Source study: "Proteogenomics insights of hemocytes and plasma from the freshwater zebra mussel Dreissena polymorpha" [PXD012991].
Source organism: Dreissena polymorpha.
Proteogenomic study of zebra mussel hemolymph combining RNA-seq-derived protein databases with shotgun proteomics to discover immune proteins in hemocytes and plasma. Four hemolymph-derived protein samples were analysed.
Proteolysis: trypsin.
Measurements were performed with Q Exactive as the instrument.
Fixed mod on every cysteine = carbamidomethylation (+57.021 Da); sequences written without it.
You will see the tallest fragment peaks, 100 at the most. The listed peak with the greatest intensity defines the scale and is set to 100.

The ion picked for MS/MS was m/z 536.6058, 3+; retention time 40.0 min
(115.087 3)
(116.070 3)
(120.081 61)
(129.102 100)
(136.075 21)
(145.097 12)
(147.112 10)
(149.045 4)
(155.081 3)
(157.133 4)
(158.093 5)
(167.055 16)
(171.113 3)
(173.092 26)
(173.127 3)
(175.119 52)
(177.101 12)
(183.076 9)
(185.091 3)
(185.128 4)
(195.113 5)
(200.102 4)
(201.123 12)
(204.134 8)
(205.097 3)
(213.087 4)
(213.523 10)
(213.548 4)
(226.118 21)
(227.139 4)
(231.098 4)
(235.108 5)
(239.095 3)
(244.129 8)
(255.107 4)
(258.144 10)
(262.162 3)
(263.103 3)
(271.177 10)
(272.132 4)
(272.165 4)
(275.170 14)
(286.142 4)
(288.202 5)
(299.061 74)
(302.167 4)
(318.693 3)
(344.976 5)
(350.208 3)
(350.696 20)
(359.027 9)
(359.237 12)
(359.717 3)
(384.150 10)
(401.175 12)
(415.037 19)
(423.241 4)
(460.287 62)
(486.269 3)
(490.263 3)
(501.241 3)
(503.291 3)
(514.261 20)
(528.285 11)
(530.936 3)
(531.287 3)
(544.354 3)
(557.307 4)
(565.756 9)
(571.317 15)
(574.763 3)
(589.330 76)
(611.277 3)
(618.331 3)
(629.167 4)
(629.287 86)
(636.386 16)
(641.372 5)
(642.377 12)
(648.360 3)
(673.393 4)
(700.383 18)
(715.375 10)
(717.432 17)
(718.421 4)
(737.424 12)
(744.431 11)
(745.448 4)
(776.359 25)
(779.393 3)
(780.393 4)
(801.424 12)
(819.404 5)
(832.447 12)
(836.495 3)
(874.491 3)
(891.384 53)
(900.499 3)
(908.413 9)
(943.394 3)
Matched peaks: 120.081 [immonium F] | 145.097 [internal TA-CO] | 155.081 [internal TA-H2O] | 157.133 [internal AI-CO] | 158.093 [y1-NH3] | 173.092 [internal TA] | 175.119 [y1] | 185.128 [internal AI] | 213.087 [internal ET-H2O] | 231.098 [internal ET] | 235.108 [internal DF-CO] | 244.129 [internal DK] | 255.107 [b2-NH3] | 258.144 [internal KE] | 263.103 [internal DF] | 271.177 [y2-NH3] | 272.132 [b2] | 288.202 [y2] | 350.208 [y6-H2O++] | 359.237 [y3] | 384.150 [b3-NH3] | 401.175 [b3] | 460.287 [y4] | 486.269 [a4] | 490.263 [y8++] | 501.241 [b8-H2O++] | 514.261 [b4] | 565.756 [b9-H2O++] | 571.317 [y5-H2O] | 574.763 [b9++] | 589.330 [y5] | 611.277 [b5-H2O] | 629.287 [b5] | 717.432 [y6] | 776.359 [b6] | 832.447 [y7] | 891.384 [b7]
Best hit: DREIDFDKETAIR
Match probability: 0.99
Theoretical neutral mass: 1606.7951 Da
Error: +0.3 ppm
Backbone bonds with an ion: 11 of 12
Precursor neutral mass: 1606.796 Da
Order taken from the database: D1-R2